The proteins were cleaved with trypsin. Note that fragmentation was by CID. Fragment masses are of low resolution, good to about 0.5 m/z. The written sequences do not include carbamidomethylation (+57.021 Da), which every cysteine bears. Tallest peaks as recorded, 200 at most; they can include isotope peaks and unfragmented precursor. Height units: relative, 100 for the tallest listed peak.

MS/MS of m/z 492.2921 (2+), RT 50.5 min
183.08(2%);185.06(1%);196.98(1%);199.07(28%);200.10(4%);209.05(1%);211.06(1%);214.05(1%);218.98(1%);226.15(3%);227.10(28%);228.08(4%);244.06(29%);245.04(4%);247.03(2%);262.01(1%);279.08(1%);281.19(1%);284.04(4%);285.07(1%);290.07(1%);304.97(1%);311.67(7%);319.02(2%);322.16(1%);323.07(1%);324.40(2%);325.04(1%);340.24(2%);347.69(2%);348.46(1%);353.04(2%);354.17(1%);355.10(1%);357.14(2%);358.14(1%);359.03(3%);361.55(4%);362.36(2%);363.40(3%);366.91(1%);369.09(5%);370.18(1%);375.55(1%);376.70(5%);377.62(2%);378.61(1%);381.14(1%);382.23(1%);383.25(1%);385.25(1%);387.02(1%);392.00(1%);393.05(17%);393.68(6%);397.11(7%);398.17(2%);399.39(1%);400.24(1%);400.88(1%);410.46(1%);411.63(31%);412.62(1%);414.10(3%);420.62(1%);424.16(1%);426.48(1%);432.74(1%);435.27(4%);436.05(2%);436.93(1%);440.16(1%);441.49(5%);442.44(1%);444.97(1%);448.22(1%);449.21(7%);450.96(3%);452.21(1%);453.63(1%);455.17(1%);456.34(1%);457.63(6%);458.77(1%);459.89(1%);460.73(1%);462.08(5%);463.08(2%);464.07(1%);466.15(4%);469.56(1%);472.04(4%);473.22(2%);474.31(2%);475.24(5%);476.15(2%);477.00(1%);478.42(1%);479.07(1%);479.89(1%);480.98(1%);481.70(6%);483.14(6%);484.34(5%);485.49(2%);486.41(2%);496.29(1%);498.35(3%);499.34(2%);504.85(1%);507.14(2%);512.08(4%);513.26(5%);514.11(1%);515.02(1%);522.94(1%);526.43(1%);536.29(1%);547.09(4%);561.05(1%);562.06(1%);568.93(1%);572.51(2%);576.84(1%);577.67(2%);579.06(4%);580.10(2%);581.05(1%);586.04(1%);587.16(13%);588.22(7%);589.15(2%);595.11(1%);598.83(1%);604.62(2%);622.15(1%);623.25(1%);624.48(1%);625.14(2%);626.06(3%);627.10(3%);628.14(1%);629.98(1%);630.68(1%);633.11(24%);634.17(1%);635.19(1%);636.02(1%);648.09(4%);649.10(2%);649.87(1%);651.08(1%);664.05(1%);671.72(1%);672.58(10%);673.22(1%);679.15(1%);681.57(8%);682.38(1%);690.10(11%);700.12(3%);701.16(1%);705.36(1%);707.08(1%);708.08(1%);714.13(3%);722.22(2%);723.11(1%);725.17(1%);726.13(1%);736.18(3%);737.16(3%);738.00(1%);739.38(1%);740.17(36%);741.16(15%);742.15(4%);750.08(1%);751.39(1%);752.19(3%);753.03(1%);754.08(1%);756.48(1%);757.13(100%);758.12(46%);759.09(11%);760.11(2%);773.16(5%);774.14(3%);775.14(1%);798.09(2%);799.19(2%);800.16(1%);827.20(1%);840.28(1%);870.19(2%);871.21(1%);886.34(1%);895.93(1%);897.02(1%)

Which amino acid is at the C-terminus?
K = lysine.

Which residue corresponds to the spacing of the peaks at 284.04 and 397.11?
A gap of 113.07 fits leucine or isoleucine (L/I), residue mass 113.08.

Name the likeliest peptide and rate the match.
IIGIDIDPK, 0.99

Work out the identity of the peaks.
199.07: a2, 227.10: b2, 244.06: y2, 284.04: b3, 359.03: y3, 397.11: b4, 398.17: b4 M+1, 512.08: b5, 587.16: y5, 740.17: b7, 741.16: b7 M+1, 757.13: y7, 758.12: y7 M+1